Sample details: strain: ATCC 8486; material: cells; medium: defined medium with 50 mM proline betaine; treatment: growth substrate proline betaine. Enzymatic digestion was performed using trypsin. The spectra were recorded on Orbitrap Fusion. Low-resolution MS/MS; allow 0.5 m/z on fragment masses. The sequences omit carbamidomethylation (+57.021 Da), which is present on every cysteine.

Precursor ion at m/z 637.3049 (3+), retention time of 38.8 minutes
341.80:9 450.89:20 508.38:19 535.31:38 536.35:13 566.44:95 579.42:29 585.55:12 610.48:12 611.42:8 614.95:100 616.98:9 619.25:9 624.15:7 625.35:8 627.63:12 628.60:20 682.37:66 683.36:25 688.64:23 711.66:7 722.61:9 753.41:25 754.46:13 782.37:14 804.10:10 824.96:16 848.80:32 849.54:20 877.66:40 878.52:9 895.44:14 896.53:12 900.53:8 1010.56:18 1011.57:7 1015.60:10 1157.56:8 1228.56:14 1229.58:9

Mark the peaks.
mz,ion
535.31,y5
682.37,y6 +F
341.80,y6(2+)
753.41,y7 +A
900.53,y8 +F
450.89,y8(2+)
1015.60,y9 +D
508.38,y9(2+)
722.61,y13(2+)
804.10,y14(2+) +Y
877.66,y15(2+) +F
782.37,b7
895.44,b8 +I
1010.56,b9 +D
1157.56,b10 +F
579.42,b10(2+)
1228.56,b11 +A
614.95,b11(2+)
688.64,b12(2+) +F
536.35,y5 13C
754.46,y7 13C
1011.57,b9 13C
1229.58,b11 13C

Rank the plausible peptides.
GVFYEDAIDFAFPGAYK (99%)

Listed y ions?
y5, y6, y7, y8, y9, y13, y14 and y15.

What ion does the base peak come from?
m/z 614.95 represents b11(2+), namely the first 11 residues (GVFYEDAIDFA), charge 2+.

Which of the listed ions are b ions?
b7, b8, b9, b10, b11 and b12.